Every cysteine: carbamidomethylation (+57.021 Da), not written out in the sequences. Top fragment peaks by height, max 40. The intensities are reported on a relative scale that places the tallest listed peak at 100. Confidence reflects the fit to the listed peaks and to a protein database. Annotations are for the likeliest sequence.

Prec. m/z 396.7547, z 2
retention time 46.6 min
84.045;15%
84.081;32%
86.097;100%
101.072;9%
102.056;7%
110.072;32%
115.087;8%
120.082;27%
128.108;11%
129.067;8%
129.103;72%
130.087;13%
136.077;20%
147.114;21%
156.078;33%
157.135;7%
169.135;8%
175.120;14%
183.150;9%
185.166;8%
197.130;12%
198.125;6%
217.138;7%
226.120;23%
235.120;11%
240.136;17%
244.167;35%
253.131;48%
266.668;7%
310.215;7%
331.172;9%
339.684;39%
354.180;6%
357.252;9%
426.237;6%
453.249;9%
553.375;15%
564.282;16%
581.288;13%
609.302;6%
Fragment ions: y1 (147.114) | y2 (244.167) | y3 (357.252) | y5 (553.375) | b2 (240.136) | y1-H2O (129.103) | y1-NH3 (130.087) | a1 (84.045) | internal PVL (310.215) | immonium K-NH3 (84.081) | immonium L/I (86.097) | immonium Q (101.072)
Hits: {"[Gln->pyro-Glu]-QKPVLPK": "confident, 99%"}
Modified residues: cyclisation to pyroglutamate on the N-terminus | Chemical formula: C38H65N9O9 | Theoretical neutral mass: 791.4905 Da | Precursor error: +5.4 ppm | Share of listed intensity explained: 46% | Protein's organism: Bombyx mori | Neutral mass: 791.495 Da | Residues whose order the peaks leave open: Q1-K2, P3-V4

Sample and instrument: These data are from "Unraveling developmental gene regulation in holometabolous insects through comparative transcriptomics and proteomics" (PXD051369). The sample was obtained from Bombyx mori. Recorded for this sample: material: whole animal; time: egg, freshly laid (white); stage: egg. Proteins were subjected to digestion with trypsin. Peptides were fragmented with HCD and the spectra were recorded on Orbitrap Exploris 480.